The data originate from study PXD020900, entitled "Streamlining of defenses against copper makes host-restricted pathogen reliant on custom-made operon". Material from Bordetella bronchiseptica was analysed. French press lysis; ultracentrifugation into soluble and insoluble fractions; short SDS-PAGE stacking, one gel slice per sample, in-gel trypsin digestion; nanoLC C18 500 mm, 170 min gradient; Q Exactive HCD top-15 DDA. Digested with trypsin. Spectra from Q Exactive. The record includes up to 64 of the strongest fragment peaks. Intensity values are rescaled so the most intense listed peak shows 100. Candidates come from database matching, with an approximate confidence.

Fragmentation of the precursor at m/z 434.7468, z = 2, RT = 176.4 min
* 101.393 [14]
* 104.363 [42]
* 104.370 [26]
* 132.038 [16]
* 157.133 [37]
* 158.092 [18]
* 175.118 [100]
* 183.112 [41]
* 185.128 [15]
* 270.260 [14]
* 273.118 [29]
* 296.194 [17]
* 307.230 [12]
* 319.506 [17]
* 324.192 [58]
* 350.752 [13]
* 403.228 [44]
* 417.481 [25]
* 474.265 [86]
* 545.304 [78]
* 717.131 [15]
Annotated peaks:
m/z 175.12: y1
m/z 403.23: y3
m/z 474.27: y4
m/z 545.30: y5
m/z 324.19: b3
m/z 158.09: y1-NH3
m/z 273.12: y2-NH3
m/z 183.11: a2
m/z 296.19: a3
m/z 157.13: internal LA-CO
m/z 185.13: internal LA
Proposed peptide: [-17.0265]-QVLAALDR
P(correct): 0.99
Lower-ranked matches: none close
Precursor error: -2.7 ppm
Share of listed intensity explained: 73%
Backbone bonds with an ion: 4 of 7
From protein: Phosphoribosylformylglycinamidine cyclo-ligase (purM, Q7WG60)
Location: 233-240
Protein's organism: Bordetella bronchiseptica